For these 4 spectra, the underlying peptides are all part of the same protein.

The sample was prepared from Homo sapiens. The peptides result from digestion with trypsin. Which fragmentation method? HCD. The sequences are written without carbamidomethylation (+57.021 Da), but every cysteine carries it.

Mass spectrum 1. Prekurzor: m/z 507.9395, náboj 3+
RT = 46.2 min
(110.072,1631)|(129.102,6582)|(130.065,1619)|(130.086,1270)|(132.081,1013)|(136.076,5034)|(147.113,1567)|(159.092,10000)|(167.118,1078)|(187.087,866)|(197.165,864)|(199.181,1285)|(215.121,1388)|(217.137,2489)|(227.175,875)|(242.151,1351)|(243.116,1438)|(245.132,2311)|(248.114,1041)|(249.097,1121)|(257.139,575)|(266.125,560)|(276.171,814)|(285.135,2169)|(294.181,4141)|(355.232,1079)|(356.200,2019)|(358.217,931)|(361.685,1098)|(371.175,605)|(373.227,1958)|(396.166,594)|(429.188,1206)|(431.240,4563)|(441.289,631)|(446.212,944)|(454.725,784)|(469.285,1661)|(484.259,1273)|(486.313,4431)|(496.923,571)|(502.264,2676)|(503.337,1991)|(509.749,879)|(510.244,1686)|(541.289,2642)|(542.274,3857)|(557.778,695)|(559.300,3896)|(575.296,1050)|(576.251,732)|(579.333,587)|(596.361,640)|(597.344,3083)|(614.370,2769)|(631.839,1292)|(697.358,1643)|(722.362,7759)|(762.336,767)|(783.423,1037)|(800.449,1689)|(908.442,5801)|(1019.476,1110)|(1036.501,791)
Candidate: KMLLQWYQHFK (prob. 0.99)
Annotation:
147.113 → y1
294.181 → y2
431.240 → y3
559.300 → y4
722.362 → y5
361.685 → y5^2
908.442 → y6
454.725 → y6^2
1036.501 → y7
575.296 → y8^2
631.839 → y9^2
697.358 → y10^2
373.227 → b3
486.313 → b4
614.370 → b5
800.449 → b6
129.102 → y1-18
130.086 → y1-17
276.171 → y2-18
541.289 → y4-18
542.274 → y4-17
446.212 → y6-17^2
1019.476 → y7-17
510.244 → y7-17^2
243.116 → b2-17
356.200 → b3-17
469.285 → b4-17
596.361 → b5-18
597.344 → b5-17
783.423 → b6-17
502.264 → precursor-17^3
199.181 → int LL-28
217.137 → int ML-28
227.175 → int LL
242.151 → int LQ
245.132 → int ML
257.139 → int HF-28
266.125 → int QH
285.135 → int HF
355.232 → int LLQ
358.217 → int MLL
429.188 → int YQH
110.072 → imm. H
136.076 → imm. Y
159.092 → imm. W

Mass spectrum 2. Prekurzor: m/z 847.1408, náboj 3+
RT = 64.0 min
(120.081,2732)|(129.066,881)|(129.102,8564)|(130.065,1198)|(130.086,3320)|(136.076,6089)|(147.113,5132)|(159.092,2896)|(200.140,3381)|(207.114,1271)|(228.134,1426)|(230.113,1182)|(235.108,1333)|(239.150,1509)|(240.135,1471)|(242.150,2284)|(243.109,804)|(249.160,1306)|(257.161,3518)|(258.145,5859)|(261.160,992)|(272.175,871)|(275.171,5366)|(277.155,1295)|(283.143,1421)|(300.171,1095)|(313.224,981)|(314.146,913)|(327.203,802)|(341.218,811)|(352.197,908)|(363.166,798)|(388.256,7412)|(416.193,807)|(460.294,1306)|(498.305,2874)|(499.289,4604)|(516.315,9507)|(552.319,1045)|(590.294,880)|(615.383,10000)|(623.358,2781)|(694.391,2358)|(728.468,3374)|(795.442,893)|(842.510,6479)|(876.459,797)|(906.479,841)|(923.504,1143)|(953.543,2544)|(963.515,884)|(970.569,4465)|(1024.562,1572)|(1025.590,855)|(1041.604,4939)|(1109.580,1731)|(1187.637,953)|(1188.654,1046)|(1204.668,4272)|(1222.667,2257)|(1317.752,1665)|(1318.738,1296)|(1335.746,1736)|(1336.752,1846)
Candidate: AKIFYATQWLLYAQNLVQIQK (prob. 0.99)
Annotation:
147.113 → y1
275.171 → y2
388.256 → y3
516.315 → y4
615.383 → y5
728.468 → y6
842.510 → y7
970.569 → y8
1041.604 → y9
1204.668 → y10
1317.752 → y11
200.140 → b2
313.224 → b3
460.294 → b4
623.358 → b5
694.391 → b6
795.442 → b7
923.504 → b8
1109.580 → b9
1222.667 → b10
1335.746 → b11
906.479 → b15^2
129.102 → y1-18
130.086 → y1-17
257.161 → y2-18
258.145 → y2-17
498.305 → y4-18
499.289 → y4-17
953.543 → y8-17
1187.637 → y10-17
207.114 → int YA-28
228.134 → int NL
230.113 → int TQ
235.108 → int YA
242.150 → int QI
243.109 → int QN
249.160 → int LY-28
261.160 → int IF
272.175 → int WL-28
277.155 → int LY
300.171 → int WL
314.146 → int AQN
327.203 → int NLV
341.218 → int LVQ
363.166 → int YAQ
416.193 → int TQW
552.319 → int KIFY
120.081 → imm. F
136.076 → imm. Y
159.092 → imm. W
1336.752 → b11 iso1

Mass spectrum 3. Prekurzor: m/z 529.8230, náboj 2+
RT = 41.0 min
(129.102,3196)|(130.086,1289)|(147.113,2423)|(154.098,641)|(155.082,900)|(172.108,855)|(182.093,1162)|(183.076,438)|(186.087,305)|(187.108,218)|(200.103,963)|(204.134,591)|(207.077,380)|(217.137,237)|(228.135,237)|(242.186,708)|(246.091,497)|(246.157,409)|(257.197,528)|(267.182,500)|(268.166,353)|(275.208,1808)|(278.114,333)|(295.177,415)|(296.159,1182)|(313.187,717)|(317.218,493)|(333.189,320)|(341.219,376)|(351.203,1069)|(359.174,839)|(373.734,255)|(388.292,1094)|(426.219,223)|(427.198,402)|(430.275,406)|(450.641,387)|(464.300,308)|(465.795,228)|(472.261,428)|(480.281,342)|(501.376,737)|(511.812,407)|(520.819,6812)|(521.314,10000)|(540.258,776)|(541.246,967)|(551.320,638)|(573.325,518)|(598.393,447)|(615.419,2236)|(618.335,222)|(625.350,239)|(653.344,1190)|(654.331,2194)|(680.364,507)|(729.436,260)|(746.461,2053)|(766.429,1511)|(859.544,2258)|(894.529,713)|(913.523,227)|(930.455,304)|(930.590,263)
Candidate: QALMNILKK (prob. 0.99)
Annotation:
147.113 → y1
275.208 → y2
388.292 → y3
501.376 → y4
615.419 → y5
746.461 → y6
373.734 → y6^2
859.544 → y7
430.275 → y7^2
930.590 → y8
465.795 → y8^2
200.103 → b2
313.187 → b3
129.102 → y1-18
130.086 → y1-17
257.197 → y2-18
598.393 → y5-17
729.436 → y6-17
182.093 → b2-18
183.076 → b2-17
295.177 → b3-18
296.159 → b3-17
426.219 → b4-18
427.198 → b4-17
540.258 → b5-18
541.246 → b5-17
653.344 → b6-18
654.331 → b6-17
766.429 → b7-18
894.529 → b8-18
172.108 → a2
520.819 → precursor-18^2
521.314 → precursor-17^2
228.135 → int NI
242.186 → int LK
246.091 → int MN
341.219 → int NIL
359.174 → int LMN
472.261 → int LMNI

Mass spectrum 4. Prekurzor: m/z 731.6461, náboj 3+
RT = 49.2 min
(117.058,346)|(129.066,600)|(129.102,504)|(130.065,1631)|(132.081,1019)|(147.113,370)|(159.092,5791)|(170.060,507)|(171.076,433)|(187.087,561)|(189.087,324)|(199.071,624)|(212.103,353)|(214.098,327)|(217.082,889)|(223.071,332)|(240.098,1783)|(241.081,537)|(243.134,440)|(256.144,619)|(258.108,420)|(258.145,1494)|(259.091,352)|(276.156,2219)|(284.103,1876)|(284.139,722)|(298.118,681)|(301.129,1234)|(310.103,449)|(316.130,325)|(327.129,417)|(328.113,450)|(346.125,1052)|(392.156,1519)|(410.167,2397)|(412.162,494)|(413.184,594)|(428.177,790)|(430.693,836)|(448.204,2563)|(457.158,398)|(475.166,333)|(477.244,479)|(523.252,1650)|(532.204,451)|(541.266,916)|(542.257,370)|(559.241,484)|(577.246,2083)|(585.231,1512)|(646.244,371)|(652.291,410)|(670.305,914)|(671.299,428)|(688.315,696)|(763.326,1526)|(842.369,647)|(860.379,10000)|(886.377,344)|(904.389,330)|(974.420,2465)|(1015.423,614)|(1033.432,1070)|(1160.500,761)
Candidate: EQSTLESEEWNPWEGDEK (prob. 0.99)
Annotation:
147.113 → y1
276.156 → y2
448.204 → y4
577.246 → y5
763.326 → y6
860.379 → y7
430.693 → y7^2
974.420 → y8
1160.500 → y9
258.108 → b2
688.315 → b6
904.389 → b8
1033.432 → b9
129.102 → y1-18
258.145 → y2-18
187.087 → y3-18^2
559.241 → y5-18
842.369 → y7-18
240.098 → b2-18
241.081 → b2-17
327.129 → b3-18
328.113 → b3-17
428.177 → b4-18
541.266 → b5-18
670.305 → b6-18
886.377 → b8-18
1015.423 → b9-18
171.076 → int ST-18
189.087 → int ST
199.071 → int ES-18
212.103 → int NP
217.082 → int ES
243.134 → int LE
256.144 → int PW-28
259.091 → int EE
284.139 → int PW
298.118 → int EW-18
301.129 → int WN
316.130 → int EW
346.125 → int ESE
413.184 → int PWE
475.166 → int ESEE
532.204 → int SEEW
585.231 → int PWEGD
159.092 → imm. W

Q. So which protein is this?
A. Ribitol-5-phosphate xylosyltransferase 1 (RXYLT1, Q9Y2B1).

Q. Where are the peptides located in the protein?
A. EQSTLESEEWNPWEGDEK (57-74), AKIFYATQWLLYAQNLVQIQK (172-192), QALMNILKK (283-291), KMLLQWYQHFK (412-422).

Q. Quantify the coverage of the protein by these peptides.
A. Coverage = 59/443 residues = 13%.